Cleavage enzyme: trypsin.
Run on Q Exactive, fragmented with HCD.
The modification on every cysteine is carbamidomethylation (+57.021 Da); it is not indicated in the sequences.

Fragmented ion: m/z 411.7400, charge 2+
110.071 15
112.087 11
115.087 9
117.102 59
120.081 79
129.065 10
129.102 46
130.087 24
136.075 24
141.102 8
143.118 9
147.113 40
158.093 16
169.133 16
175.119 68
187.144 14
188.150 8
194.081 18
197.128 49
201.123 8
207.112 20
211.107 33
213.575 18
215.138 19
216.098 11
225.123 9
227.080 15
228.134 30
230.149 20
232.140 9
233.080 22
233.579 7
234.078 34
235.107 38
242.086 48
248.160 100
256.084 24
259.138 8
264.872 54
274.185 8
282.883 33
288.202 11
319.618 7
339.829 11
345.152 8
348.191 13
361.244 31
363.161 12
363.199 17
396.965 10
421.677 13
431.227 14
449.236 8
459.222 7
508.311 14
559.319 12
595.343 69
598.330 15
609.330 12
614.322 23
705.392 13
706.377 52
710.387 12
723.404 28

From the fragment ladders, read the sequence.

The neutral mass of the precursor (m/z 411.7400, 2+) is 821.465 Da.

Here is the y series, read from the C-terminus and starting from water plus a proton (19.018):
y1 147.113: +128.095 = K
y2 248.160: +101.047 = T
y3 361.244: +113.084 = L/I
y4 508.311: +147.067 = F
y5 595.343: +87.032 = S
y6 723.404: +128.061 = Q
Gap between the last y ion and the whole peptide (MH+): 99.07 = V

The peptide in the match is VQSFITK, at 821.465 Da by calculation. Note that the steps do not separate L from I.

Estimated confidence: 99%
Fragment ions: {"imm(F)": 120.081, "y(1)-18": 129.102, "y(1)-17": 130.087, "y(1)": 147.113, "b(2)-17": 211.107, "b(2)": 228.134, "y(2)-18": 230.149, "y(2)": 248.160, "int(SFI)": 348.191, "y(3)": 361.244, "int(SFIT)": 449.236, "y(4)": 508.311, "y(5)": 595.343, "y(6)-18": 705.392, "y(6)-17": 706.377, "y(6)": 723.404}